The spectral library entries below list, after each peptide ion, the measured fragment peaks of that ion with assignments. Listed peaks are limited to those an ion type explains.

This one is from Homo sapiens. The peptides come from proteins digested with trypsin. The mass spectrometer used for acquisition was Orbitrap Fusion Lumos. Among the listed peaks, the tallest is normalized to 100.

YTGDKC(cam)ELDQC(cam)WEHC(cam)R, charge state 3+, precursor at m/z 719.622
159.091 43 W immonium
175.118 26 y(1)
236.607 16 y(3)++
237.123 70 a(2)
247.107 11 b(2)-H2O
265.118 28 b(2)
283.140 11 b(5)++
290.080 12 internal C(cam)E
304.130 10 b(3)-H2O
335.150 50 y(2)
385.657 9 y(5)-NH3++
437.164 10 b(4)
472.208 84 y(3)
474.188 19 y(6)++
529.204 10 y(7)-H2O++
529.701 38 y(7)-NH3++
583.242 9 y(4)-H2O
595.724 12 y(8)++
601.251 86 y(4)
665.271 16 y(15)+++
787.331 90 y(5)
796.797 11 y(11)++
797.306 13 y(11)++ iso1
854.336 13 b(7)
860.855 18 y(12)++
930.327 16 y(6)-NH3
946.875 31 y(14)++
947.368 100 y(6)
967.418 14 b(8)
997.403 20 y(15)++
1058.394 34 y(7)-NH3
1075.422 45 y(7)
1082.440 23 b(9)
1190.448 38 y(8)
1303.535 20 y(9)
1432.592 16 y(10)
1592.617 11 y(11)
Assignment confidence: 99%

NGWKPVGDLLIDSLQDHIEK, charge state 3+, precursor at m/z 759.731
159.091 48 W immonium
173.128 11 internal SL-CO
201.122 11 internal SL
251.149 8 internal HI
258.144 10 y(2)-H2O
276.156 10 y(2)
358.151 39 b(3)
369.177 10 internal PVGD
389.243 11 y(3)
399.223 6 internal GDLL
427.707 9 b(8)++
482.261 13 internal PVGDL
484.252 12 b(9)++
526.299 29 y(4)
595.345 9 internal PVGDLL
641.322 17 y(5)
739.375 8 b(7)
751.370 10 y(6)-H2O
752.360 8 y(6)-NH3
769.379 25 y(6)
854.414 73 b(8)
882.471 13 y(7)
896.463 8 y(16)++
949.476 8 b(9)-H2O
950.474 12 b(9)-NH3
951.503 12 y(8)-H2O
960.530 9 y(17)++
967.499 79 b(9)
969.500 55 y(8)
1066.520 11 y(9)-H2O
1067.505 6 y(9)-NH3
1080.582 43 b(10)
1084.525 100 y(9)
1179.597 9 y(10)-H2O
1197.609 60 y(10)
1310.682 15 y(11)
Assignment confidence: 99%

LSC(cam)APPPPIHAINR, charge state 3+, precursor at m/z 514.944
133.042 21 C(cam) immonium
141.101 9 internal AP-CO
167.117 7 internal PP-CO
169.096 7 internal AP
173.127 13 a(2)
175.118 14 y(1)
195.112 12 internal PP
201.122 12 b(2)
204.079 19 internal C(cam)A-CO
220.074 4 internal SC(cam)-CO
232.074 11 internal C(cam)A
248.069 11 internal SC(cam)
266.148 3 internal APP
305.674 7 y(5)++
319.106 7 internal SC(cam)A
329.127 3 internal C(cam)AP
343.142 28 b(3)-H2O
361.153 9 b(3)
402.244 3 y(3)
410.742 16 y(7)++
432.191 6 b(4)
459.268 97 y(8)++
473.282 12 y(4)
502.305 4 internal PPPPI
507.795 85 y(9)++
529.245 3 b(5)
556.321 100 y(10)++
591.840 3 y(11)++
610.340 14 y(5)
723.424 6 y(6)
820.477 36 y(7)
900.502 3 y(8)-NH3
917.530 71 y(8)
1014.582 41 y(9)
1111.633 10 y(10)
Assignment confidence: 99%

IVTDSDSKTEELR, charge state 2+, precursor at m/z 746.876
175.119 26 y(1)
185.164 74 a(2)
213.159 31 b(2)
288.201 20 y(2)
532.761 12 y(9)++
631.793 15 y(11)-H2O++
640.802 56 y(11)++
647.333 12 y(5)
690.338 30 y(12)++
738.370 13 precursor-NH3++
775.431 13 y(6)
862.458 28 y(7)
977.487 23 y(8)
1064.523 31 y(9)
1179.543 17 y(10)
1180.548 23 y(10) iso1
1280.596 100 y(11)
Assignment confidence: 99%